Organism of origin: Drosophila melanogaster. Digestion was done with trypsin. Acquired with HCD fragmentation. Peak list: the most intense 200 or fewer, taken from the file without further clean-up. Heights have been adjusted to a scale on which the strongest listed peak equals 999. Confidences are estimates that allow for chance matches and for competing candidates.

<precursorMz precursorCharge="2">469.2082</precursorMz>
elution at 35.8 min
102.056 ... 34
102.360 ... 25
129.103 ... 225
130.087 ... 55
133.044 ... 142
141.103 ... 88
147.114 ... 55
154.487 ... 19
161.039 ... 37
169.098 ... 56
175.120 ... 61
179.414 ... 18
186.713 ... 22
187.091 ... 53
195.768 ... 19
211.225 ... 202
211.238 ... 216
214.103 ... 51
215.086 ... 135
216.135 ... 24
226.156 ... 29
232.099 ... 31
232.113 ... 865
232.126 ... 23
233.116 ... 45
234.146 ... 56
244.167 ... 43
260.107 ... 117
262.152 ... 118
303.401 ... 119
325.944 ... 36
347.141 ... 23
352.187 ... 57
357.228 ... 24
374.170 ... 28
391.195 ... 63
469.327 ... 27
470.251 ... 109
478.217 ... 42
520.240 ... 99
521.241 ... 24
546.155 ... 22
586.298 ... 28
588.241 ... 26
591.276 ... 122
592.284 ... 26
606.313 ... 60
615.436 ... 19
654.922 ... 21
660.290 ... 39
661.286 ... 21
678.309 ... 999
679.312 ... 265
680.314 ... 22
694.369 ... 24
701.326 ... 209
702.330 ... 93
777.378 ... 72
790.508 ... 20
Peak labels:
m/z 175.12: y1
m/z 262.15: y2
m/z 391.20: y3
m/z 520.24: y4
m/z 591.28: y5
m/z 678.31: y6
m/z 777.38: y7
m/z 260.11: b2
m/z 347.14: b3
m/z 374.17: y3-NH3
m/z 133.04: a1
m/z 232.11: a2
m/z 102.06: Imm-E
m/z 233.12: a2 M+1
m/z 521.24: y4 M+1
m/z 592.28: y5 M+1
m/z 679.31: y6 M+1
m/z 680.31: y6 M+2
Ranked matches:
* C[Carbamidomethyl]VSAEESR (prob. 0.99)
Mods: carbamidomethylation on C1; Chemical formula: C35H60N12O16S; Error: +5.1 ppm; Share of listed intensity explained: 56%; Backbone bonds with an ion: 7 of 7; Source protein: LD08826p (Dmel\CG12935, Q7JW07); Protein positions: 182-189; Organism: Drosophila melanogaster; Residues whose order the peaks leave open: none